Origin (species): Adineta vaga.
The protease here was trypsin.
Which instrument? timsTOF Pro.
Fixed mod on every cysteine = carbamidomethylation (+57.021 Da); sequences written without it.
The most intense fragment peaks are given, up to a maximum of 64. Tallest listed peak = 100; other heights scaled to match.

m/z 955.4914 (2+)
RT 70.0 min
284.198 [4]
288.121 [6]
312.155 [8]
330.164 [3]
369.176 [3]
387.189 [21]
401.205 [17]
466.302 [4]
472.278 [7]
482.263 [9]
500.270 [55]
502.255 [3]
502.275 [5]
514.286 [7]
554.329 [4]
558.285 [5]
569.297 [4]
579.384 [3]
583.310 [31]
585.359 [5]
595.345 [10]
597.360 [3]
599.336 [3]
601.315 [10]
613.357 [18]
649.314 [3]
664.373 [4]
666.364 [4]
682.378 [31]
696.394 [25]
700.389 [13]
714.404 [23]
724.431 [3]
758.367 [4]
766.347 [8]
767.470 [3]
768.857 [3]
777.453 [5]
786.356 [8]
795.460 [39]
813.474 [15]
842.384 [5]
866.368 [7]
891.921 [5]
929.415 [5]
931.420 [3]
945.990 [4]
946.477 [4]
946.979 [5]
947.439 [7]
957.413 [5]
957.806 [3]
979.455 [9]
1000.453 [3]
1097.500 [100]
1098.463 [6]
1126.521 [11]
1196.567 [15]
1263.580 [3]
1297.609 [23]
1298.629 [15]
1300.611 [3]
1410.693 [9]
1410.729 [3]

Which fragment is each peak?
284.198 = internal-AVI | 288.121 = internal-SEA | 312.155 = b3-18 | 330.164 = b3 | 387.189 = internal-SEAV | 401.205 = b4 | 472.278 = a5 | 482.263 = b5-18 | 500.270 = b5 | 585.359 = a6 | 595.345 = b6-18 | 613.357 = b6 | 649.314 = y11(2+) | 696.394 = b7-18 | 714.404 = b7 | 766.347 = y6 | 795.460 = b8-18 | 813.474 = b8 | 929.415 = y7 | 946.477 = p-18(2+) | 946.979 = p-17(2+) | 1000.453 = y8 | 1097.500 = y9 | 1196.567 = y10 | 1297.609 = y11 | 1410.693 = y12

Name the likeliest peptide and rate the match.
ISEAVITVPAYFNDSQR
P(correct): 0.99

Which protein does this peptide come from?
Heat shock protein 70 (JYZ213_LOCUS12880, A0A814CR93, Adineta steineri), residues 137 to 153 (other genes whose proteins hold it: 6).